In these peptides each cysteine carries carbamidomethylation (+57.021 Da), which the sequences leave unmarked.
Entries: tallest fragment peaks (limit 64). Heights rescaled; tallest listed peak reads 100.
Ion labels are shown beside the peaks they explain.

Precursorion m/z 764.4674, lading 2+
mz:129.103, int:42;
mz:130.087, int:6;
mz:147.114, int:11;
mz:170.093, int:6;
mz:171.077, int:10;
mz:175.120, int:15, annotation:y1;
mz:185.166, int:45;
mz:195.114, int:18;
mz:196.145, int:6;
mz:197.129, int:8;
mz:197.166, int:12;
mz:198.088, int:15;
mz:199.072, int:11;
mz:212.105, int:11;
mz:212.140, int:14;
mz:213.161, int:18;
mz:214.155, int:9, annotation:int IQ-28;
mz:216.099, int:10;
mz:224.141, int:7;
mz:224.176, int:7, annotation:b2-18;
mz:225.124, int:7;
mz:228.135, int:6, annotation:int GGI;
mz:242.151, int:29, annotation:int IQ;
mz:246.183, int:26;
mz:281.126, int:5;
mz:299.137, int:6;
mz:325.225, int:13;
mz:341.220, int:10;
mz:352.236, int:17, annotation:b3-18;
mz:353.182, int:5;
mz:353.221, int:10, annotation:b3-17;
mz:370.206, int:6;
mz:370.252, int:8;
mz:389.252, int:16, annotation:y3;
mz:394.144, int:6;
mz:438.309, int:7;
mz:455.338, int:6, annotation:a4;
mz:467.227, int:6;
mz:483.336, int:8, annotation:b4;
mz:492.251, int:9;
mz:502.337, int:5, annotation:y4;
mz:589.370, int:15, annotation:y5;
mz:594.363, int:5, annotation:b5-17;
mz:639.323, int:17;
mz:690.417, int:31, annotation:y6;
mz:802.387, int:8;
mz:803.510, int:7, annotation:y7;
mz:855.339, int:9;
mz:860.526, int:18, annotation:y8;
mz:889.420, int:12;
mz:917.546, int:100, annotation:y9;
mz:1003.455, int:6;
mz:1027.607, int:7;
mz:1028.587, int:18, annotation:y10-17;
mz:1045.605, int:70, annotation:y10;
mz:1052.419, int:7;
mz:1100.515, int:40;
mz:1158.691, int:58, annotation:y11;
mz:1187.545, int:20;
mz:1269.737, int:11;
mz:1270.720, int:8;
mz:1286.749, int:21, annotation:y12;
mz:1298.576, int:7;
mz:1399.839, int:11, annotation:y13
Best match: KIQLQGGITSITLR
Estimated confidence: near certain
PTMs: none
Chemical formula: C67H122N20O20
Calculated monoisotopic mass: 1526.9144 Da
Share of listed intensity explained: 48%
From protein: Cilia- and flagella-associated protein 52 (CFAP52, Q8N1V2)
Precursor neutral mass: 1526.920 Da

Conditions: Taxon: Homo sapiens. The proteins had been digested by trypsin. Fragmentation: HCD.